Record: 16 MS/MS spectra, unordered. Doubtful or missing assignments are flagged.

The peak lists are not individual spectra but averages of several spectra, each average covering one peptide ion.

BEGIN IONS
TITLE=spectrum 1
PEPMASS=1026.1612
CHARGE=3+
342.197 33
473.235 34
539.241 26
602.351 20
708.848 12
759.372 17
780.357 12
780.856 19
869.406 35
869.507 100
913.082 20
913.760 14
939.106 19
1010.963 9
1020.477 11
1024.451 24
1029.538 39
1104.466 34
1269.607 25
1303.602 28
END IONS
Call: VYFEPDEVHAC[Carbamidomethyl]IVTC[Carbamidomethyl]GGLC[Carbamidomethyl]PGLNTVIR (60%)
Fragment annotation: 602.351 [y5] | 869.507 [y8] | 1029.538 [y9] | 708.848 [y13²⁺] | 759.372 [y14²⁺] | 1269.607 [y23²⁺] | 539.241 [b4] | 780.357 [b13²⁺] | 1024.451 [b18²⁺] | 1104.466 [b19²⁺] | 1020.477 [parent-NH3³⁺] | 780.856 [b13²⁺ isotope]

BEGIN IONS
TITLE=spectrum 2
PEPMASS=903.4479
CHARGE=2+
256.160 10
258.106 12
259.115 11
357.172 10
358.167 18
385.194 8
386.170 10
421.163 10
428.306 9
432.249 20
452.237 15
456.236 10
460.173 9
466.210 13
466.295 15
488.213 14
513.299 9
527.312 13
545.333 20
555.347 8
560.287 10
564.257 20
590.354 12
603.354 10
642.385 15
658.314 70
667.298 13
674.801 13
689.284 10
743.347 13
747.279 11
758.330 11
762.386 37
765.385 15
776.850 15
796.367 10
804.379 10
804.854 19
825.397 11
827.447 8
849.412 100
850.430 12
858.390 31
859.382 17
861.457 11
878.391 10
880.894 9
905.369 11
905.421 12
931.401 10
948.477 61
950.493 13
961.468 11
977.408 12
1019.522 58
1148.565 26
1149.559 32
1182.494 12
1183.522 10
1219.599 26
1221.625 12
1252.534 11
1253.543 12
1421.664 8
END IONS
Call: VVGEAMAEAVSC[Carbamidomethyl]GLVASR (99%)
Elemental formula: C74H128N22O26S2
Fragment annotation: 432.249 [y4] | 545.333 [y5] | 762.386 [y7] | 849.412 [y8] | 948.477 [y9] | 1019.522 [y10] | 1148.565 [y11] | 1219.599 [y12] | 1421.664 [y14] | 804.379 [y16²⁺] | 256.160 [b3] | 385.194 [b4] | 456.236 [b5] | 658.314 [b7] | 858.390 [b9] | 527.312 [y5-H2O] | 667.298 [y13-NH3²⁺] | 258.106 [int(GEA)] | 357.172 [int(VGEA)] | 859.382 [b9 isotope] | 1149.559 [y11 isotope]

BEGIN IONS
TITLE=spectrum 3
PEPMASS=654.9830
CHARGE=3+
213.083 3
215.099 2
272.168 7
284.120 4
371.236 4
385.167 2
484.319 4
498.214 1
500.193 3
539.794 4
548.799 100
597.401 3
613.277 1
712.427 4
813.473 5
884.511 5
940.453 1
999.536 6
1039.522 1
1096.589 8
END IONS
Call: VAAYGAFVYEQSWTNTR (60%)
Fragment annotation: no ion series assigned

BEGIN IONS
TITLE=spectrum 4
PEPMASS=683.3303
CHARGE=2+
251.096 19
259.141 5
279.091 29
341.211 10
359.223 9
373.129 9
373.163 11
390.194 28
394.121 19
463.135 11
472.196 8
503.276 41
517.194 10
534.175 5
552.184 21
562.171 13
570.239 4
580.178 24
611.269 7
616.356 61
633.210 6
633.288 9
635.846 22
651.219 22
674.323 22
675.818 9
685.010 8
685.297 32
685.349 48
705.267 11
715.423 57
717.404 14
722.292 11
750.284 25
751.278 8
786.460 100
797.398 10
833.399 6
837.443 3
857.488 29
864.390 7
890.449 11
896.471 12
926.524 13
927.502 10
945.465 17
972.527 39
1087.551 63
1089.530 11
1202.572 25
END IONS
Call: YDDN[Deamidated]AAVIIDQK (99%)
Elemental formula: C59H92N14O23; Protein's organism: Zea mays
Fragment annotation: 390.194 [y3] | 503.276 [y4] | 616.356 [y5] | 715.423 [y6] | 786.460 [y7] | 857.488 [y8] | 972.527 [y9] | 1087.551 [y10] | 1202.572 [y11] | 279.091 [b2] | 394.121 [b3] | 580.178 [b5] | 651.219 [b6] | 750.284 [b7] | 373.163 [y3-NH3] | 562.171 [b5-H2O] | 633.210 [b6-H2O] | 251.096 [a2] | 552.184 [a5] | 722.292 [a7] | 674.323 [parent-H2O²⁺] | 373.129 [int(DN[Deamidated]AA)] | 751.278 [b7 isotope]

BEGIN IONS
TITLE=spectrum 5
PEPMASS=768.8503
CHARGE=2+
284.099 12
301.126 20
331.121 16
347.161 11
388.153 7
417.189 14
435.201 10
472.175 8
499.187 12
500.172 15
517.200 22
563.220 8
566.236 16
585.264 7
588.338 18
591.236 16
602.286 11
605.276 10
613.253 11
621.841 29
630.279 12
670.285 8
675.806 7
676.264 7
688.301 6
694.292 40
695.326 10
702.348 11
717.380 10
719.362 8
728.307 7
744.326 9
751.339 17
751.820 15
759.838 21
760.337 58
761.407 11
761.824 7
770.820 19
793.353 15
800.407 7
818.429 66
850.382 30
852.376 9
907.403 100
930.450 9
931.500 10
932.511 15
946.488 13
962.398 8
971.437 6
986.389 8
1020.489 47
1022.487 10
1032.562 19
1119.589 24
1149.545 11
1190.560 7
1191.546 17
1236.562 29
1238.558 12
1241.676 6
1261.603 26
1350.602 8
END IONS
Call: WNSELGGVQMEMR (99%)
Elemental formula: C64H101N19O21S2
Fragment annotation: 435.201 [y3] | 566.236 [y4] | 694.292 [y5] | 793.353 [y6] | 850.382 [y7] | 907.403 [y8] | 1020.489 [y9] | 1149.545 [y10] | 1236.562 [y11] | 1350.602 [y12] | 675.806 [y12²⁺] | 301.126 [b2] | 388.153 [b3] | 517.200 [b4] | 630.279 [b5] | 744.326 [b7] | 971.437 [b9] | 417.189 [y3-H2O] | 284.099 [b2-NH3] | 499.187 [b4-H2O] | 500.172 [b4-NH3] | 613.253 [b5-NH3] | 670.285 [b6-NH3] | 602.286 [a5] | 759.838 [parent-H2O²⁺] | 760.337 [parent-NH3²⁺] | 331.121 [int(NSE)]

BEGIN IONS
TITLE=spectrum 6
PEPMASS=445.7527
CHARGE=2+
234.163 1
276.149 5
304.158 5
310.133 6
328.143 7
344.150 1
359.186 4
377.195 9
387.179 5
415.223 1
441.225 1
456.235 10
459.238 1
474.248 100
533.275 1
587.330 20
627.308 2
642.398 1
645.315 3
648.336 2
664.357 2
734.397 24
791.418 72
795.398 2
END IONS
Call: VGFIPTEK (99%)
Elemental formula: C42H67N9O12
Fragment annotation: 276.149 [y2] | 377.195 [y3] | 474.248 [y4] | 587.330 [y5] | 734.397 [y6] | 791.418 [y7] | 304.158 [b3] | 359.186 [y3-H2O] | 456.235 [y4-H2O] | 310.133 [int(PTE-H2O)] | 328.143 [int(PTE)] | 415.223 [int(GFIP)] | 441.225 [int(IPTE)]

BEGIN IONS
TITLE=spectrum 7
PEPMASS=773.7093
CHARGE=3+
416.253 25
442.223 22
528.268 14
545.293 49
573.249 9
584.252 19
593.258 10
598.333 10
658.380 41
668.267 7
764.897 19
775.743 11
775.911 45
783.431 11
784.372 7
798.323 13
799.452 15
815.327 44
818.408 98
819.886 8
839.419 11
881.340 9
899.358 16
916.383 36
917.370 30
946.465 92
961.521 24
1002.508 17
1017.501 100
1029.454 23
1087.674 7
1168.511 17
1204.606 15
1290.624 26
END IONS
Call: VNVEDEETLSSVAQC[Carbamidomethyl]IEQLR (99%)
Elemental formula: C95H159N27O38S
Fragment annotation: 416.253 [y3] | 545.293 [y4] | 658.380 [y5] | 818.408 [y6] | 946.465 [y7] | 1017.501 [y8] | 1290.624 [y11] | 442.223 [b4] | 815.327 [b7] | 916.383 [b8] | 1029.454 [b9] | 528.268 [y4-NH3] | 668.267 [b6-H2O] | 899.358 [b8-NH3]

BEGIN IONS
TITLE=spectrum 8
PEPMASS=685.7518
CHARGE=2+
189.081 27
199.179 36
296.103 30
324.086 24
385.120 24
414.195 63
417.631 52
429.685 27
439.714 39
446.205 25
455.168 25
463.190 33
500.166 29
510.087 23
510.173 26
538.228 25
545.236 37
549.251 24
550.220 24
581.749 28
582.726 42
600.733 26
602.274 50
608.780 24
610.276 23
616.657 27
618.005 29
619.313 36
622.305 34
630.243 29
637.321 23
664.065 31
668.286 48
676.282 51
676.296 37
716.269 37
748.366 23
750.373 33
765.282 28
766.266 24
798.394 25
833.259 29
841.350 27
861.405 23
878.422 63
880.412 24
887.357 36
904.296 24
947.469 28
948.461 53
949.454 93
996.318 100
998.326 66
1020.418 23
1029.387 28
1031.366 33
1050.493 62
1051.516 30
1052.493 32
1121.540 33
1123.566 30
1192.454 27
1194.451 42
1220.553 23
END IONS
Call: YC[Carbamidomethyl]C[Carbamidomethyl]PHDYPVC[Carbamidomethyl] (90%)
Elemental formula: C58H79N15O18S3
Fragment annotation: 538.228 [y4] | 887.357 [y7] | 833.259 [b6] | 996.318 [b7] | 1029.387 [y8-H2O] | 296.103 [a2]

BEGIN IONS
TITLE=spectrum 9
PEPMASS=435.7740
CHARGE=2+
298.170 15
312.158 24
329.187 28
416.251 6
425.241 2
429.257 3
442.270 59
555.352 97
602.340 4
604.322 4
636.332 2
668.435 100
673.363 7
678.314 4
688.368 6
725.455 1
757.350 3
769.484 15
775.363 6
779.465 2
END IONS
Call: TTLLLPGR (99%)
Elemental formula: C39H71N11O11
Fragment annotation: 329.187 [y3] | 442.270 [y4] | 555.352 [y5] | 668.435 [y6] | 769.484 [y7] | 429.257 [b4] | 312.158 [y3-NH3] | 425.241 [y4-NH3] | 298.170 [b3-H2O]

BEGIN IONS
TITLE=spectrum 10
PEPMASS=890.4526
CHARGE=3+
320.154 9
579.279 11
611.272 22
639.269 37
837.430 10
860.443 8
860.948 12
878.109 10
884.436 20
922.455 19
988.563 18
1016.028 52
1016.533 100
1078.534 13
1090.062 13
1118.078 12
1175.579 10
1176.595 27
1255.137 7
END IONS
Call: YGVDGFPTLMLFIHGVPIEYTGSR (90%)
Elemental formula: C125H185N29O34S
Fragment annotation: 922.455 [y8] | 1078.534 [y10] | 860.443 [y15²⁺] | 1016.028 [y18²⁺] | 1118.078 [y20²⁺] | 1175.579 [y21²⁺] | 320.154 [b3] | 639.269 [b6] | 611.272 [a6] | 884.436 [parent-H2O³⁺] | 860.948 [y15²⁺ isotope] | 1016.533 [y18²⁺ isotope]

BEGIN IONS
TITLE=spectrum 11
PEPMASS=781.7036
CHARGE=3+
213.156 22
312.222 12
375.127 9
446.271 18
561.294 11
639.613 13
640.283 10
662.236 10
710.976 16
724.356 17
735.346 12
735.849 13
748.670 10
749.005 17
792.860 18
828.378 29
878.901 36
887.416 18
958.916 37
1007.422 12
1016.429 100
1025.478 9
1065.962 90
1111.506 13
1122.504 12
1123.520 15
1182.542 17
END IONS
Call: VLVDC[Carbamidomethyl]TADTSVASHYYN[Deamidated]WLK (99%)
Elemental formula: C105H155N25O34S
Fragment annotation: 446.271 [y3] | 561.294 [y4] | 724.356 [y5] | 887.416 [y6] | 1111.506 [y8] | 1182.542 [y9] | 735.346 [y12²⁺] | 792.860 [y13²⁺] | 828.378 [y14²⁺] | 878.901 [y15²⁺] | 958.916 [y16²⁺] | 1016.429 [y17²⁺] | 1065.962 [y18²⁺] | 710.976 [y18³⁺] | 1122.504 [y19²⁺] | 748.670 [y19³⁺] | 213.156 [b2] | 312.222 [b3] | 375.127 [int(VDC[Carbamidomethyl])] | 735.849 [y12²⁺ isotope] | 749.005 [y19³⁺ isotope]

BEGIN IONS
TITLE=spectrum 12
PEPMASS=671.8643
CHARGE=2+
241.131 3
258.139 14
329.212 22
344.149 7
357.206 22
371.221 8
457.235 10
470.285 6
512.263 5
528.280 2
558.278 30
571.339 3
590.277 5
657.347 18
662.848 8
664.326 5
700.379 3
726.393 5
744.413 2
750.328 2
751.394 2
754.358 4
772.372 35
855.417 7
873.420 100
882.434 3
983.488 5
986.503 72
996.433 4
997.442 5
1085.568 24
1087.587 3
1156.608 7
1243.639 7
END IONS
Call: VSAVITDVTLTSH (99%)
Elemental formula: C58H99N15O21
Fragment annotation: 344.149 [y3] | 457.235 [y4] | 558.278 [y5] | 657.347 [y6] | 772.372 [y7] | 873.420 [y8] | 986.503 [y9] | 1085.568 [y10] | 1156.608 [y11] | 1243.639 [y12] | 258.139 [b3] | 357.206 [b4] | 470.285 [b5] | 571.339 [b6] | 754.358 [y7-H2O] | 855.417 [y8-H2O] | 329.212 [a4] | 662.848 [parent-H2O²⁺] | 371.221 [int(SAVI)]

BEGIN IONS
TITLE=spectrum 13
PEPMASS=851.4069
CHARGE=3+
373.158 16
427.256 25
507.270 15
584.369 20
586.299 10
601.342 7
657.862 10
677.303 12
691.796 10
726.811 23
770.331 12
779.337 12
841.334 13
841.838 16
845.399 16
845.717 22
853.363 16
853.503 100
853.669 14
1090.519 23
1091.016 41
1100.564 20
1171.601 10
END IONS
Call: WWGTEVDHC[Carbamidomethyl]PLASC[Carbamidomethyl]PTAPGIAVK (90%)
Elemental formula: C114H170N30O33S2
Fragment annotation: 584.369 [y6] | 853.503 [y9] | 427.256 [y9²⁺] | 507.270 [y10²⁺] | 1100.564 [y11] | 1171.601 [y12] | 586.299 [y12²⁺] | 1090.519 [y21²⁺] | 373.158 [b2] | 726.811 [b12²⁺] | 770.331 [b13²⁺] | 841.334 [b14-H2O²⁺] | 845.399 [parent-H2O³⁺] | 845.717 [parent-NH3³⁺] | 841.838 [b14-H2O²⁺ isotope] | 1091.016 [y21²⁺ isotope]

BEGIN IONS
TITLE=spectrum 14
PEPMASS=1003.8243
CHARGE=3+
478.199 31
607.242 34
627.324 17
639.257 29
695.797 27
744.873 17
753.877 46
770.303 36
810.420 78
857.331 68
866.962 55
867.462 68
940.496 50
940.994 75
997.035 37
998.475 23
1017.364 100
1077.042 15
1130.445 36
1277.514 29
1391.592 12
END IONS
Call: VLDVEAPKPEPTTEILFLC[Carbamidomethyl]SYENC[Carbamidomethyl]GK (90%)
Elemental formula: C133H209N31O44S2
Fragment annotation: 478.199 [y4] | 607.242 [y5] | 770.303 [y6] | 857.331 [y7] | 1017.364 [y8] | 1130.445 [y9] | 1277.514 [y10] | 639.257 [y10²⁺] | 695.797 [y11²⁺] | 627.324 [b6] | 753.877 [b14²⁺] | 810.420 [b15²⁺] | 866.962 [b16²⁺] | 940.496 [b17²⁺] | 997.035 [b18²⁺] | 1077.042 [b19²⁺] | 744.873 [b14-H2O²⁺] | 867.462 [b16²⁺ isotope] | 940.994 [b17²⁺ isotope]

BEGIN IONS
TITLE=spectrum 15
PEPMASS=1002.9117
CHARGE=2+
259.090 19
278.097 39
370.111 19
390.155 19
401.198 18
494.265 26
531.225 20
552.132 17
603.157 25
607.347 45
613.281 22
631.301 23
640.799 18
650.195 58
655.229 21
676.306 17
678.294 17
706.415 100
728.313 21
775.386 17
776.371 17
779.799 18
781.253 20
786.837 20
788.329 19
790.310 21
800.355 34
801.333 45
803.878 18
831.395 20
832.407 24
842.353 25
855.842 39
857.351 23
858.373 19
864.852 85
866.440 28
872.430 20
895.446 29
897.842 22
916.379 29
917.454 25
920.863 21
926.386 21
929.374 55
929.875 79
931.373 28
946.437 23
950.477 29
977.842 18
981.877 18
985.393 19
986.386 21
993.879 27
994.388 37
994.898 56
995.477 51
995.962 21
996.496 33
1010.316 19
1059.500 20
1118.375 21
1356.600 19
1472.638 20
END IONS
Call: VSLGHLVC[Carbamidomethyl]ENDMDEEEE (99%)
Elemental formula: C80H125N21O35S2
Fragment annotation: 650.195 [y5] | 781.253 [y6] | 1010.316 [y8] | 494.265 [b5] | 607.347 [b6] | 706.415 [b7] | 866.440 [b8] | 995.477 [b9] | 678.294 [b12²⁺] | 864.852 [b15²⁺] | 929.374 [b16²⁺] | 259.090 [y2-H2O] | 855.842 [b15-H2O²⁺] | 920.863 [b16-NH3²⁺] | 993.879 [parent-H2O²⁺] | 994.388 [parent-NH3²⁺] | 929.875 [b16²⁺ isotope] | 994.898 [parent-NH3²⁺ isotope] | 996.496 [b9 isotope]

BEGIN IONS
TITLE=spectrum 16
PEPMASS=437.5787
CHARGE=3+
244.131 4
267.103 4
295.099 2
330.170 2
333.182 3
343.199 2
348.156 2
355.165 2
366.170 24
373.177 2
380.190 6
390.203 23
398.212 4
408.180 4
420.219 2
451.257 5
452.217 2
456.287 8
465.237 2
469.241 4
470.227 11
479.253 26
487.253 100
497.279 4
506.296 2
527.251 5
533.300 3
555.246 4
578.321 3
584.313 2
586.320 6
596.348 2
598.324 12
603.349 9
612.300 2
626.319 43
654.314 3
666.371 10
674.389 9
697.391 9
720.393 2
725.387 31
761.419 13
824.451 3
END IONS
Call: VEHLFVVPGSAR (99%)
Elemental formula: C60H95N17O16
Fragment annotation: 333.182 [y3] | 390.203 [y4] | 487.253 [y5] | 244.131 [y5²⁺] | 586.320 [y6] | 343.199 [y7²⁺] | 366.170 [b3] | 479.253 [b4] | 626.319 [b5] | 725.387 [b6] | 824.451 [b7] | 373.177 [y4-NH3] | 469.241 [y5-H2O] | 470.227 [y5-NH3] | 348.156 [b3-H2O] | 451.257 [a4] | 598.324 [a5] | 697.391 [a6] | 267.103 [int(EH)] | 380.190 [int(EHL)] | 398.212 [int(HLF)] | 497.279 [int(HLFV)] | 527.251 [int(EHLF)]

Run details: The sample was taken from Zea mays. Precursors were fragmented using CID.